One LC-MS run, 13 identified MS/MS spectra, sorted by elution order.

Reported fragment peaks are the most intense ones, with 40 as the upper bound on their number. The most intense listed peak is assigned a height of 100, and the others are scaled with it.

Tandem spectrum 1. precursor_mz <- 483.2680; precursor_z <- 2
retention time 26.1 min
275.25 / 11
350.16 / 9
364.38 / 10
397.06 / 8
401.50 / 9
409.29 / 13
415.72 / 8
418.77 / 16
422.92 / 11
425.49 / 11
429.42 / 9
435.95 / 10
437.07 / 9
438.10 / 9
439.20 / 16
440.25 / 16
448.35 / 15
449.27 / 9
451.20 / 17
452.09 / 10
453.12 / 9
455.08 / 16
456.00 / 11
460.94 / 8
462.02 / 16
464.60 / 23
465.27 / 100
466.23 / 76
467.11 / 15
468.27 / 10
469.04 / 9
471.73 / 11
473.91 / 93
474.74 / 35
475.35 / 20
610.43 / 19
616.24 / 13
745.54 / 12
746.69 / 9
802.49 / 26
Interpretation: YGEELVKK, probability 0.95
Chemical formula: C44H72N10O14; Bond coverage: 4 of 7
Assignments:
y2	275.25
b3	350.16
prec-H2O 2+	473.91
y5	616.24
y6	745.54
y7	802.49

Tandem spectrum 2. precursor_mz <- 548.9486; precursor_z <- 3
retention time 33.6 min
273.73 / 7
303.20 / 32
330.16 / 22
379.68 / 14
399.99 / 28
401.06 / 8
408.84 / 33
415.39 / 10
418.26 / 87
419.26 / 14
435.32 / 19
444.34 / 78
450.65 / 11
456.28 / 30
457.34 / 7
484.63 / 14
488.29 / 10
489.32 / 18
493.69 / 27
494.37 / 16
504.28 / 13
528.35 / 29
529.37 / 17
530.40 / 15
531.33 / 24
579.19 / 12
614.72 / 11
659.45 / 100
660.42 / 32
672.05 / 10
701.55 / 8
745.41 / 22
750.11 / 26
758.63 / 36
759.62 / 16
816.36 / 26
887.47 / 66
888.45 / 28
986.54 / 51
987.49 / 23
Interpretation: SREDAGEAAVLGADRK, probability 0.99
Chemical formula: C66H113N23O26; Bond coverage: 11 of 15
Assignments:
y5 2+	273.73
y2	303.20
b8 2+	408.84
y8 2+	415.39
y3	418.26
y3 iso1	419.26
b9-H2O 2+	435.32
b9 2+	444.34
b4	488.29
y4	489.32
b10 2+	493.69
y5-H2O	528.35
a5	531.33
b12 2+ or y12 2+	579.19
b13 2+	614.72
y6	659.45
y6 iso1	660.42
b14 2+	672.05
y14 2+	701.55
b7	745.41
b15 2+	750.11
y7	758.63
y7 iso1	759.62
b8	816.36
b9	887.47
b9 iso1	888.45
b10	986.54
b10 iso1	987.49

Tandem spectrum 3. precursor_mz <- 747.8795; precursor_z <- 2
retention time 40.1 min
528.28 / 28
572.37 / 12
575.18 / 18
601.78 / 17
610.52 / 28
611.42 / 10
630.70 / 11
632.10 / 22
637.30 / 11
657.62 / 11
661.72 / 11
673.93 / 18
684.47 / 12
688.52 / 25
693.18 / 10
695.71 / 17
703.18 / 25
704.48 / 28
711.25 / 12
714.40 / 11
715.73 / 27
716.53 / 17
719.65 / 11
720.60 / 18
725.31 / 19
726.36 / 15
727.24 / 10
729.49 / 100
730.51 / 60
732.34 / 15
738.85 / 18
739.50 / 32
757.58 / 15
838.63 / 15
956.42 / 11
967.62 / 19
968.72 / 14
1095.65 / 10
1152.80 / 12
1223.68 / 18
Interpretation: DVQNAEVEPIQPR, probability 0.99
Chemical formula: C63H103N19O23; Bond coverage: 7 of 12
Assignments:
b5	528.28
y5	610.52
y5 iso1	611.42
prec-H2O 2+	738.85
y6	739.50
y7	838.63
y8	967.62
y8 iso1	968.72
b10	1095.65
y10	1152.80
b11	1223.68

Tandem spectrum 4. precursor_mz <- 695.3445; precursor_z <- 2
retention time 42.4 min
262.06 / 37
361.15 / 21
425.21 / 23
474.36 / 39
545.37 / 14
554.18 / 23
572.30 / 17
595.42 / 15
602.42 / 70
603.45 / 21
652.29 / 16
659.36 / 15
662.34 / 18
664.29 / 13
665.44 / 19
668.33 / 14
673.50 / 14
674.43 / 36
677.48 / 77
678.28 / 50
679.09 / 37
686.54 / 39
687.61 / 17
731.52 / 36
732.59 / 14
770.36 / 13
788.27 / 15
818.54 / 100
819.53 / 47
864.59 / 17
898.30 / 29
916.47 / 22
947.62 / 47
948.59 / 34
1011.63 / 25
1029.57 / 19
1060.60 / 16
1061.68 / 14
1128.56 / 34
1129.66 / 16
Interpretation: EAELESEGALVSR, probability 0.99
Chemical formula: C57H96N16O24; Bond coverage: 10 of 12
Assignments:
y2	262.06
y3	361.15
b4-H2O	425.21
y4	474.36
y5	545.37
b5-H2O	554.18
b5	572.30
y11 2+	595.42
y6	602.42
y6 iso1	603.45
b6	659.36
prec-H2O 2+	686.54
y7	731.52
y7 iso1	732.59
b7-H2O	770.36
b7	788.27
y8	818.54
y8 iso1	819.53
b9	916.47
y9	947.62
y9 iso1	948.59
b10	1029.57
y10	1060.60
b11	1128.56
b11 iso1	1129.66

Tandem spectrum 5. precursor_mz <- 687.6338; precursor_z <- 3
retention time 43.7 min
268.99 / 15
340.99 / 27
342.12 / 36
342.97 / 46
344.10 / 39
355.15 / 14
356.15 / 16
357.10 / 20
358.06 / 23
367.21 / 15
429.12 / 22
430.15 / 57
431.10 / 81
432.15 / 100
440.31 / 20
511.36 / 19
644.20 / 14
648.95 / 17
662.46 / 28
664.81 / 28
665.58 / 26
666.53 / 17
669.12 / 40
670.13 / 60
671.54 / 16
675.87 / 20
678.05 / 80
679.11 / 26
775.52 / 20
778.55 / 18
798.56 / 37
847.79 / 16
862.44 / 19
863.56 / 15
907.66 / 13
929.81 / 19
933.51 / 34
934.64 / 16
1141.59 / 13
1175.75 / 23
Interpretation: DTDSQM(ox)AM(ox)NQEIQAVYGK, probability 0.90
Chemical formula: C83H133N23O34S2; Bond coverage: 6 of 17
Assignments:
y3	367.21
y11 2+	648.95
y7	778.55
b14 2+	798.56
b15 2+	847.79
y8	907.66
b16 2+	929.81

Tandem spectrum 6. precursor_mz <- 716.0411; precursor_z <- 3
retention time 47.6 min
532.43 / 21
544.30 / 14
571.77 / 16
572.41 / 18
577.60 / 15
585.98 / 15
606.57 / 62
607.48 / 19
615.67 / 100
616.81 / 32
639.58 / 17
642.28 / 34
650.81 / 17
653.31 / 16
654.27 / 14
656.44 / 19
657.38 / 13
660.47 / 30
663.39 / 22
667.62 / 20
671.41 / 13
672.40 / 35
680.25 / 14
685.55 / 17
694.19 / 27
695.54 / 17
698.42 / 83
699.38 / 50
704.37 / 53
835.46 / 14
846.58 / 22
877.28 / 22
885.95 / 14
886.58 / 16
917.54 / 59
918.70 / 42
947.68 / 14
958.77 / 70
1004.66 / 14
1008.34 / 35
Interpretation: KLGAFGLTEPGAGTDAQGVQTK, probability 0.90
Chemical formula: C93H152N26O32; Bond coverage: 8 of 21
Assignments:
y5	532.43
b12 2+	571.77
y13 2+	615.67
b14 2+	650.81
y6	660.47
y14 2+	680.25
y8	846.58
b19 2+	885.95
b9	917.54
b9 iso1	918.70
y9	947.68
y10	1004.66

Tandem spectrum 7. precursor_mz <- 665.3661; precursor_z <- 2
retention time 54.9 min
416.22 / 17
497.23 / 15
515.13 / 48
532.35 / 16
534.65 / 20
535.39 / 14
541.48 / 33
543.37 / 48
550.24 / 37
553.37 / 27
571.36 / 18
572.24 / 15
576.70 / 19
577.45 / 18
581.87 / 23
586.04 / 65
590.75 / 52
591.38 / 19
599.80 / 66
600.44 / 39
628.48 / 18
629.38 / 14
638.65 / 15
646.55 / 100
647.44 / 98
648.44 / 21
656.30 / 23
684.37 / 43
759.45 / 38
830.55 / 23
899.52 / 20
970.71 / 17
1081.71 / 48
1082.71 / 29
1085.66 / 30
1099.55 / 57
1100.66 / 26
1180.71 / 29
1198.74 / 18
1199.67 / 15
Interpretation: EKIEALGGTAEVI, probability 0.99
Chemical formula: C58H100N14O21; Bond coverage: 7 of 12
Assignments:
y5	532.35
a5	543.37
b5-H2O	553.37
b5	571.36
y7	646.55
prec-H2O 2+	656.30
b6	684.37
y8	759.45
y9	830.55
b9	899.52
b11	1099.55
b11 iso1	1100.66
b12-H2O	1180.71
b12	1198.74
b12 iso1	1199.67

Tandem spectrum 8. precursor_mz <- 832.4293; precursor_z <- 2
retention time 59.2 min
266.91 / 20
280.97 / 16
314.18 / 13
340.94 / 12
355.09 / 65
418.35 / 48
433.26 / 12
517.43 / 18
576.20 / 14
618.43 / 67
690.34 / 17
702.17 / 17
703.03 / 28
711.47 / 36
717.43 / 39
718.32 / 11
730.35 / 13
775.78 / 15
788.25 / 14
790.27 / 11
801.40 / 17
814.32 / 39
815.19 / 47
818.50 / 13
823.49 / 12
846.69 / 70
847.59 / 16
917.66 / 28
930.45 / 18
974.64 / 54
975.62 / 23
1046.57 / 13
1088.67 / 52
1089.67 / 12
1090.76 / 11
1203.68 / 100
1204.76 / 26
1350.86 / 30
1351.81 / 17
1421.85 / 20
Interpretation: LEAFDNGAEVTVSALK, probability 0.99
Chemical formula: C73H118N18O26; Bond coverage: 11 of 15
Assignments:
b3	314.18
y4	418.35
a4	433.26
y5	517.43
b5	576.20
y6	618.43
b6	690.34
y14 2+	711.47
y7	717.43
y7 iso1	718.32
b7-NH3	730.35
b8-NH3	801.40
b8	818.50
prec-H2O 2+	823.49
y8	846.69
y8 iso1	847.59
y9	917.66
b9-NH3	930.45
y10	974.64
y10 iso1	975.62
b10	1046.57
y11	1088.67
y11 iso1	1089.67
y12	1203.68
y12 iso1	1204.76
y13	1350.86
y13 iso1	1351.81
y14	1421.85

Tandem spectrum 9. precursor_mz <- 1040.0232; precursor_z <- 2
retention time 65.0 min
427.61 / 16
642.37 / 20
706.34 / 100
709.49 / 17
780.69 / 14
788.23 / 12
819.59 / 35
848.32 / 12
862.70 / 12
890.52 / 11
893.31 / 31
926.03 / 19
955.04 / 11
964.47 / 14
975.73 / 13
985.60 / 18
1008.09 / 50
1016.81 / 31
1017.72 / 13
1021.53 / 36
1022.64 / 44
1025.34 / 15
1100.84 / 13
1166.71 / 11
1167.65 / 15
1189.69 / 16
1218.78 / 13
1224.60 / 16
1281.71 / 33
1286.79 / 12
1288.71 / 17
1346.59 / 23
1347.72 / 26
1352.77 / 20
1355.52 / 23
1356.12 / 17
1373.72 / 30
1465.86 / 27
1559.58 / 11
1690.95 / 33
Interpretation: ATTIAGVIADEM(ox)AIGM(ox)INQK, probability 0.90
Chemical formula: C87H151N23O31S2; Bond coverage: 8 of 19
Assignments:
y6	706.34
b8-H2O	709.49
b9-H2O	780.69
y7	819.59
y8	890.52
y10	1166.71
b12	1189.69
y11	1281.71
y12	1352.77
b14	1373.72
y13	1465.86
b17	1690.95

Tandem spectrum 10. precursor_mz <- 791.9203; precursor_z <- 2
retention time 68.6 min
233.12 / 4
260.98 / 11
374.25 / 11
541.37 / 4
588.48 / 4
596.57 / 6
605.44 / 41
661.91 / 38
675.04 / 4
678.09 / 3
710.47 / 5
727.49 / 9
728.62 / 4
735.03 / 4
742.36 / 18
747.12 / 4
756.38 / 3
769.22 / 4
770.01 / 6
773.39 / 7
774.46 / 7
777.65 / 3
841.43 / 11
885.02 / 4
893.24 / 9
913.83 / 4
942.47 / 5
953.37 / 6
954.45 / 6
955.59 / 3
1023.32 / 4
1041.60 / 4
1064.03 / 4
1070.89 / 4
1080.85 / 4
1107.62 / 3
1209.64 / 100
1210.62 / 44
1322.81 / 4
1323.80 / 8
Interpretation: IFIPASLVSDTYEK, probability 0.99
Chemical formula: C74H115N15O23; Bond coverage: 3 of 13
Assignments:
a2	233.12
b2	260.98
b3	374.25
y11 2+	605.44
y12 2+	661.91
y6 or b7	742.36
y7 or b8	841.43
y9	1041.60
y11	1209.64
y11 iso1	1210.62
y12	1322.81

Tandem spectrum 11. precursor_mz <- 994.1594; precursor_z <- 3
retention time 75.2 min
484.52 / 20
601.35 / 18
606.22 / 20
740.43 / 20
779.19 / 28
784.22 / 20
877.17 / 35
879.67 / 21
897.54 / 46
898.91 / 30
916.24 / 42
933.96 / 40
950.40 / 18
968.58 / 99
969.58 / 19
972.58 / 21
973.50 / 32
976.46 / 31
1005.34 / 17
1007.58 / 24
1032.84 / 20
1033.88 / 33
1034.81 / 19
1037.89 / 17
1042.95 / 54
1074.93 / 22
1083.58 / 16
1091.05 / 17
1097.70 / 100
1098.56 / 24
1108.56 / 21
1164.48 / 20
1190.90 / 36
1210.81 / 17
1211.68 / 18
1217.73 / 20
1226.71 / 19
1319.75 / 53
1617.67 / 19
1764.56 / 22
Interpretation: APEVAETVDNTVGTIDASIEAPQAEEPVK, probability 0.90
Chemical formula: C127H206N32O50; Bond coverage: 8 of 28
Assignments:
y5	601.35
y11 2+	606.22
b15-H2O 2+	740.43
b18-H2O 2+	877.17
y8	897.54
y9	968.58
y9 iso1	969.58
b21-H2O 2+	1033.88
b21 2+	1042.95
y21-H2O 2+	1083.58
b22 2+	1091.05
y10	1097.70
y10 iso1	1098.56
b24 2+	1190.90
y11	1210.81
b12	1226.71
b26 2+	1319.75

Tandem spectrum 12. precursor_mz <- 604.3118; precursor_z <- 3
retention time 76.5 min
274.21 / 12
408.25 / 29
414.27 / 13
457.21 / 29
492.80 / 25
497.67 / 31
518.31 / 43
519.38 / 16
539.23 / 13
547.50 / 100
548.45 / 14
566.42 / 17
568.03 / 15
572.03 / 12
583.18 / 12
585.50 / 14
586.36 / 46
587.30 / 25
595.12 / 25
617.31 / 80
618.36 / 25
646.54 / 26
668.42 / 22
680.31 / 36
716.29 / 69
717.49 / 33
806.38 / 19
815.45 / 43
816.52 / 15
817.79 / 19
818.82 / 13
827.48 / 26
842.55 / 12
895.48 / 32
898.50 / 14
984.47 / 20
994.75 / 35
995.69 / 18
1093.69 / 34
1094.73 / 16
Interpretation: LQEATDALAAFGEIYAK, probability 0.90
Chemical formula: C82H127N19O27; Bond coverage: 6 of 16
Assignments:
y7 2+ or a4	414.27
b9 2+	457.21
b10 2+	492.80
b11 2+	566.42
b12 2+	595.12
y6	680.31
b14 2+	716.29
y7	827.48
b8	842.55
y8	898.50
b10	984.47

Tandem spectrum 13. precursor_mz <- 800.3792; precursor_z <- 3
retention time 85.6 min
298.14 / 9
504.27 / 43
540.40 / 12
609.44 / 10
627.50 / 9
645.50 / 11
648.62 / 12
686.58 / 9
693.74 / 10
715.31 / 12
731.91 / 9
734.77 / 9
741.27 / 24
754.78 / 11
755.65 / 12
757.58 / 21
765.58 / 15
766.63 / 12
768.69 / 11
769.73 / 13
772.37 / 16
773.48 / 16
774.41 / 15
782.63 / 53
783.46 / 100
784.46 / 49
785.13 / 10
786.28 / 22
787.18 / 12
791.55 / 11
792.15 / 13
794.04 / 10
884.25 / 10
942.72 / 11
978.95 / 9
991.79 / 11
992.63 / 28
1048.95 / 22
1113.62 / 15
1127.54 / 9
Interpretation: SEQVSSDMYASIDLVEEVIER, probability 0.90
Chemical formula: C101H163N25O40S; Bond coverage: 5 of 20
Assignments:
y5	645.50
b7-H2O	715.31
y13 2+	768.69
b17 2+	942.72
y17 2+	978.95
b19 2+	1048.95

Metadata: Seven gut bacterial species were grown in YCFA medium with wheat straw fiber or fructose as single cultures, pairwise cultures and four-member consortia to test how community partners reshape each species' proteome. Cell pellets and culture supernatants were profiled by GeLC-MS/MS or fractionated shotgun proteomics. Digestion enzyme: trypsin. Frag. method: CID. Expect fragment mass errors of up to 0.5 m/z.